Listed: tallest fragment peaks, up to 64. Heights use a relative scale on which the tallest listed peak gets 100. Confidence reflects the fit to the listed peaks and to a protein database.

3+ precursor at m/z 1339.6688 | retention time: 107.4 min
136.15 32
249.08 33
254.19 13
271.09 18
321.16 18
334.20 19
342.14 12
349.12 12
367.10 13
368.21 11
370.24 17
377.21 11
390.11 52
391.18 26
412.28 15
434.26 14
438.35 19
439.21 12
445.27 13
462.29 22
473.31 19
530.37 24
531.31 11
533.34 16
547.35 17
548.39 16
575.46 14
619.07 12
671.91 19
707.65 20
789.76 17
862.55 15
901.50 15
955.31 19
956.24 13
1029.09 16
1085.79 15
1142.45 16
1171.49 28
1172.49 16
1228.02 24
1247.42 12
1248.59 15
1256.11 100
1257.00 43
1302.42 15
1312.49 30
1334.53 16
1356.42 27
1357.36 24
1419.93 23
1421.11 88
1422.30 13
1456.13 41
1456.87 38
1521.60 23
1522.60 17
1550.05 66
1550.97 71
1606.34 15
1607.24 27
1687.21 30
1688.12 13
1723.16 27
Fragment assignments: 390.11 y3 +SQR | 473.31 y9++ | 671.91 y13++ | 707.65 y14++ +A | 862.55 y16++ +FY | 1029.09 y19++ +FGQ(+0.98) | 1085.79 y20++ +L | 1171.49 y22++ +GN | 1228.02 y23++ +L | 1256.11 y24++ +G | 1312.49 y25++ +I | 1356.42 y26++ +S | 1456.13 y29++ +AGA | 1521.60 y30++ +M | 1550.05 y31++ +G | 1606.34 y32++ +L | 334.20 b3 +YIG | 462.29 b5 +AG | 575.46 b6 +L | 901.50 b9-H2O | 249.08 a2 | 377.21 a4 | 434.26 a5 | 547.35 a6 | 1142.45 y21++ or y34-H2O+++ | 136.15 imm Y
Match: YIGAGLAC(+57.02)LGMAGASIGLGNLFGQ(+0.98)FYAGALRNPSAADSQR (50%); or YIGAGLAC(+57.02)LGMAGASIGLGNLFGQFYAGALRN(+0.98)PSAADSQR (25%); or YIGAGLAC(+57.02)LGMAGASIGLGNLFGQFYAGALRNPSAADSQ(+0.98)R (10%)
The doubt is over which residue is modified.
Source protein: ATP synthase subunit c (atpE, A0A1S1P6E5) | Species: Methylorubrum extorquens

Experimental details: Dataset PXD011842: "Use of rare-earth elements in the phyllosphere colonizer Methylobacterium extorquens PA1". Sample from Methylorubrum extorquens PA1. Conditions of this sample: strain: PA1; material: bacterial cells. Enzyme: trypsin. Instrument used: Orbitrap Fusion. Fragmentation used: HCD. Fragment masses are of low resolution, good to about 0.5 m/z.